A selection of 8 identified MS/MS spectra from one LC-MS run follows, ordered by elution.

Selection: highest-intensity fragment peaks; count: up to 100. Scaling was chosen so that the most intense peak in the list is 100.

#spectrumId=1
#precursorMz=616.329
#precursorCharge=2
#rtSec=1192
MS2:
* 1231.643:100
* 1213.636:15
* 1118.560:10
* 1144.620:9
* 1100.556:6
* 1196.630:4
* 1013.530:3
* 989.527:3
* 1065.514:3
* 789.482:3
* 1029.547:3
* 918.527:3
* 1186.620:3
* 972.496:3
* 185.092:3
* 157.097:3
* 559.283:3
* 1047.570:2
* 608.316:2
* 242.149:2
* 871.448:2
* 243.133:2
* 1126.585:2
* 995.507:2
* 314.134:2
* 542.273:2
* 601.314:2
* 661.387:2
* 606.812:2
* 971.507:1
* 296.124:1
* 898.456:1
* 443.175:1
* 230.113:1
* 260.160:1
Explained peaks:
y2 +QL 260.160
y6 661.387
y7 +K 789.482
y8 +E 918.527
y9 +E 1047.570
y10 +P 1144.620
b2 +SP 185.092
b3 +E 314.134
b4 +E 443.175
b8 871.448
b9 +T 972.496
b10 +Q 1100.556
y2-18 242.149
y2-17 243.133
y9-18 1029.547
b3-18 296.124
b10-17^2+ 542.273
a2 157.097
p 1231.643
Rank 1: SPEEKKTATQL - 99%
Protein: Cyclin-dependent kinase 13 (CDK13, Q14004); Protein positions: 664-674

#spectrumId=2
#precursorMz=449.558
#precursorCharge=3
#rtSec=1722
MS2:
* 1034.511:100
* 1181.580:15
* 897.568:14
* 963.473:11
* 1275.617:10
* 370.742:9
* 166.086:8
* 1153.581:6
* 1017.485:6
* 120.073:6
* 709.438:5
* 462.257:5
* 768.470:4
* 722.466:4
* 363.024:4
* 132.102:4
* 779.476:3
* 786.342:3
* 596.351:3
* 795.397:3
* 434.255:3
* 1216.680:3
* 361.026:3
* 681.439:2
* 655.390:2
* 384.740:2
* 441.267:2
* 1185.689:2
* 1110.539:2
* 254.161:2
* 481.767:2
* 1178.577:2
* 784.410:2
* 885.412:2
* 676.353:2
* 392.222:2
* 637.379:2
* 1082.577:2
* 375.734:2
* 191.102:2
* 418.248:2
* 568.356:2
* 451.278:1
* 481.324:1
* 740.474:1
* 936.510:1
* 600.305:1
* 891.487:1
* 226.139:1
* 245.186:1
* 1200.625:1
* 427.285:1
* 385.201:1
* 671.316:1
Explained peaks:
y1 +F 166.086
y5 671.316
y6 +D 786.342
y7 +V 885.412
y9 +RH 1178.577
y10 +P 1275.617
b4 462.257
b6 +VD 676.353
b9 +RSD 1034.511
b10 +F 1181.580
b9-17 1017.485
a10 1153.581
int. PR 254.161
Rank 1: APRHVDRSDFF - 99%
Protein: Poly(A) polymerase alpha (PAPOLA, P51003); Protein positions: 120-130

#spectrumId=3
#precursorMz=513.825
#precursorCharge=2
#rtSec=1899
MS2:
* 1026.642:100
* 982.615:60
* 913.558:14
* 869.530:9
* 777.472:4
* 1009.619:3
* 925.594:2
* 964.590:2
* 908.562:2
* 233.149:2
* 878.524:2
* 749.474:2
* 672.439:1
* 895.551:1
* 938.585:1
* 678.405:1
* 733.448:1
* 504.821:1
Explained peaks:
y2 +TL 233.149
y6 672.439
y8 +PR 925.594
b8 895.551
y8-17 908.562
b6-17 678.405
b7-17 777.472
b8-17 878.524
p-18^2+ 504.821
p 1026.642
Rank 1: TPRLRAVTL - 90%
Protein: Focadhesin (FOCAD, Q5VW36); Protein positions: 536-544

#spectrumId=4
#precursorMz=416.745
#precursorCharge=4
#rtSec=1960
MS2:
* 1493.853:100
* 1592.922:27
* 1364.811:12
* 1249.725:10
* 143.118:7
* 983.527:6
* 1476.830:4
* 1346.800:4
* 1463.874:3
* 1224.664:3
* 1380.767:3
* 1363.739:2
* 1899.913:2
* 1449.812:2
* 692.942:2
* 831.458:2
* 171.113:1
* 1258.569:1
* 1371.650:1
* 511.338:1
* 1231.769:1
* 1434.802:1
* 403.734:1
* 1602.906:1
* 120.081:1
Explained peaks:
y8 983.527
y10 +IQ 1224.664
y11 +R 1380.767
y12 +L 1493.853
y13 +V 1592.922
b2 +AV 171.113
y11-17 1363.739
y12-17 1476.830
a2 143.118
int. LRIQ 511.338
Rank 1: AVLRIQPLRTPRDE - 90%
Protein: Receptor-type tyrosine-protein phosphatase S (PTPRS, Q13332); Protein positions: 89-102

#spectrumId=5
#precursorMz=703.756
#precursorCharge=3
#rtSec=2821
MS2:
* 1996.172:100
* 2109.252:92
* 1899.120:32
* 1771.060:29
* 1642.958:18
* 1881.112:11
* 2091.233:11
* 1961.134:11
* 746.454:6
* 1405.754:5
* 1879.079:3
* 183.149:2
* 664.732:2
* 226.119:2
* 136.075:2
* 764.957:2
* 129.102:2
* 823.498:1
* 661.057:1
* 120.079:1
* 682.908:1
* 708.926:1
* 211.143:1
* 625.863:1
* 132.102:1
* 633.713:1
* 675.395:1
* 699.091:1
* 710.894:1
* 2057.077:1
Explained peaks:
y6 746.454
y13^2+ 764.957
y14 +N 1642.958
y15 +K 1771.060
y16 +Q 1899.120
y16^3+ 633.713
y17 +P 1996.172
b2 +LP 211.143
y16-18 1881.112
a2 183.149
p 2109.252
int. PQ 226.119
imm(Y) 136.075
Rank 1: LPQKNIIRLSAEPRYLVV - 90%
Protein: Alpha-mannosidase 2 (MAN2A1, Q16706); Protein positions: 635-652

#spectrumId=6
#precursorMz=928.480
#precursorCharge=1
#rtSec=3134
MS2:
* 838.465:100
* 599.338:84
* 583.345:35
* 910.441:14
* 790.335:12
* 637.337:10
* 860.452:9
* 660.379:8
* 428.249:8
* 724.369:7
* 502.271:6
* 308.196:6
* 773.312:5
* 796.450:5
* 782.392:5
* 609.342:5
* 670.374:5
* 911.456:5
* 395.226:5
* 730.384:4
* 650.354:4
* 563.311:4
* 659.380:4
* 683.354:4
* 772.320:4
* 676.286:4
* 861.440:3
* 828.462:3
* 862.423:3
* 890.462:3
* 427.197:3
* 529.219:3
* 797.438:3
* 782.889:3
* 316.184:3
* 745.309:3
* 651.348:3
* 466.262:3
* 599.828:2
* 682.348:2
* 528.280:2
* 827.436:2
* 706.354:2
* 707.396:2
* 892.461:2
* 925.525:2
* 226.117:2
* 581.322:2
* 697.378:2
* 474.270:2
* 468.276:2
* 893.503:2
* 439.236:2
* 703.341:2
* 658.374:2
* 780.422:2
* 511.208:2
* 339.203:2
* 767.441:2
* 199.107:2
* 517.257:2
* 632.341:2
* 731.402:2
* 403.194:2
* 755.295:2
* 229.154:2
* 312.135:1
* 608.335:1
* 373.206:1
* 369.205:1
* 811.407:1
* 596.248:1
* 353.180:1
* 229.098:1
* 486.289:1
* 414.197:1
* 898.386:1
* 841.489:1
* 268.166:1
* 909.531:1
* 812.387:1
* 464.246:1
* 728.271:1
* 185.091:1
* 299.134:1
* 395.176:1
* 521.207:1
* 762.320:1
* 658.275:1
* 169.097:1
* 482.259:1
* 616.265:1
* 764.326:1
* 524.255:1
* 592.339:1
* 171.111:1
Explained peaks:
y6 599.338
y7 +M 730.384
y8 +P 827.436
b2 +TP 199.107
b4 +MP 427.197
b5 +P 524.255
b6 +I 637.337
b7 +S 724.369
b8 +S 811.407
y6-18 581.322
b7-18 706.354
a2 171.111
a6 609.342
p-17 911.456
int. PPI 308.196
int. PPIS 395.226
int. MPPI 439.236
int. PPISS 482.259
Rank 1: TPMPPISSV - 99%
Protein: Centromere/kinetochore protein zw10 homolog (ZW10, O43264); Protein positions: 219-227

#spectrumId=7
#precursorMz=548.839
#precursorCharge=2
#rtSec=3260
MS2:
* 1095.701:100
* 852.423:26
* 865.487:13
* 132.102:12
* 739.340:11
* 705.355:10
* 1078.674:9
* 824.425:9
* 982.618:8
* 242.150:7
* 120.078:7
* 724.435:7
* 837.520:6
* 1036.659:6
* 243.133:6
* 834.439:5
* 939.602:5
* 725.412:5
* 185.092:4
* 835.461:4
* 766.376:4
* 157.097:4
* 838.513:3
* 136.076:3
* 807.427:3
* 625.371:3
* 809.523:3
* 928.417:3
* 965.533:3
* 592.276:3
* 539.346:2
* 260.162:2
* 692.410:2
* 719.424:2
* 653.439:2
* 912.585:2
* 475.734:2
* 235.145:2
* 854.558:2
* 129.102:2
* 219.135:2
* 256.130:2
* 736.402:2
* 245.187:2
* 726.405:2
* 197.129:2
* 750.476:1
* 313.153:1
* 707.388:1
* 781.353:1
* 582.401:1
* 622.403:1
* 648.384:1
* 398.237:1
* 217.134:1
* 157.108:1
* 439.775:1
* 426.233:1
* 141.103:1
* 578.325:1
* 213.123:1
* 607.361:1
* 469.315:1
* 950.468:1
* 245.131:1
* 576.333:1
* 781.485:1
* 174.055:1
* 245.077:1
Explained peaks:
y1 +L 132.102
y2 +Q 260.162
y9 912.585
b2 +SP 185.092
b3 +A 256.130
b4 +G 313.153
b5 +L 426.233
b7 +KA 625.371
b8 +V 724.435
b9 +L 837.520
y2-18 242.150
y2-17 243.133
b7-18 607.361
a2 157.097
a5 398.237
a9 809.523
Rank 1: SPAGLKAVLQL - 90%
Protein: Integrator complex subunit 5 (INTS5, Q6P9B9); Protein positions: 681-691

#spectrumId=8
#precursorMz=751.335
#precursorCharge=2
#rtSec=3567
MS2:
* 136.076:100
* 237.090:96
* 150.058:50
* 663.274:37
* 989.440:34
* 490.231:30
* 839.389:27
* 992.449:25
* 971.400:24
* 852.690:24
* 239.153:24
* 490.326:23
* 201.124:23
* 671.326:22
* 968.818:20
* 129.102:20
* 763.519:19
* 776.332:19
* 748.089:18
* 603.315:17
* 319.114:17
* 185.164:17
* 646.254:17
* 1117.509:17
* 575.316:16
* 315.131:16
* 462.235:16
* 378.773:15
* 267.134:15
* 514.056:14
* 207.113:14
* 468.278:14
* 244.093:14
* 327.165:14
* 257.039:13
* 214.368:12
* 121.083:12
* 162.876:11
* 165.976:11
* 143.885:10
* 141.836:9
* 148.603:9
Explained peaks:
y1 +M 150.058
y2 +S 237.090
y8 839.389
b7 663.274
b11 989.440
b7-17 646.254
a2 207.113
int. DGA 244.093
int. PSAA 327.165
int. PSAAY 490.231
int. PSAAYL 603.315
imm(Y) 136.076
Rank 1: AYDGAGQPSAAYLSM - 90%
Protein: RNA-binding protein 14 (RBM14, Q96PK6); Protein positions: 547-561

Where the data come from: Biological source: Homo sapiens. Sample conditions: strain: C1R.B*07:02; material: B-lymphoblastoid cells; genotype: transfected with HLA-B*07:02; treatment: uninfected; extract: HLA class I peptides immunopurified with W6/32 antibody; fraction: pool 7. Note that the peptides were measured with no protease digestion. Spectrometer: Q Exactive.